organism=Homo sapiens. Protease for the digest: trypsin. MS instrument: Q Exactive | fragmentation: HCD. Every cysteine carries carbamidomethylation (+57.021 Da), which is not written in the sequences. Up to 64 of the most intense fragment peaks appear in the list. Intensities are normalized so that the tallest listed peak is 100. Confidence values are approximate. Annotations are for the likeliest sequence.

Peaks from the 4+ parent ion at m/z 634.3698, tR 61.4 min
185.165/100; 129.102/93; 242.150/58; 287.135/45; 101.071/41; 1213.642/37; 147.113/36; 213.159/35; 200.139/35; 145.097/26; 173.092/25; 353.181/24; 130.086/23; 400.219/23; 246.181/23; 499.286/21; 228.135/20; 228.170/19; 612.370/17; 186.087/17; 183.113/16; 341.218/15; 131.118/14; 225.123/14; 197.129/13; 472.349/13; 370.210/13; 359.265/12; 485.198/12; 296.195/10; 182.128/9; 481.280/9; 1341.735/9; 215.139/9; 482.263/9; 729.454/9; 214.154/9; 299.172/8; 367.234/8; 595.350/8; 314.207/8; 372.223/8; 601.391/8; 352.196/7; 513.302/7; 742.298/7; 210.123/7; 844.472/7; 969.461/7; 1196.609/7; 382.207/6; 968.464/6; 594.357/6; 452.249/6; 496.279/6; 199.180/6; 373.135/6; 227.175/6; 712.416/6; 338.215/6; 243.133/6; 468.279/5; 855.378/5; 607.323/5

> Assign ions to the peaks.
a2 (185.165), y1-H2O (129.102), TAN internal (287.135), Imm-Q (101.071), y11 (1213.642), y1 (147.113), b2 (213.159), y1-NH3 (130.086), ITAN internal (400.219), y2 (246.181), b5 (499.286), y2-H2O (228.170), b6 (612.370), NIL internal (341.218), y4 (472.349), QLQ internal (370.210), y3 (359.265), PSAND internal (485.198), b3-H2O (296.195), b5-H2O (481.280), y12 (1341.735), b5-NH3 (482.263), y6 (729.454), ANI internal (299.172), b4-H2O (367.234), b6-NH3 (595.350), b3 (314.207), y5 (601.391), y7 (844.472), y11-NH3 (1196.609), b6-H2O (594.357), DQE internal (373.135), y6-NH3 (712.416), y11 2+ (607.323)

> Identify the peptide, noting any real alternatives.
1. VITANILQLQVKPSANDQELLVK, confident

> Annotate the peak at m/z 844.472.
The peak at m/z 844.472 is assigned to y7, which represents the last 7 residues (DQELLVK), charge 1+.

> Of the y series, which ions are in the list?
y1, y2, y3, y4, y5, y6, y7, y11 and y12.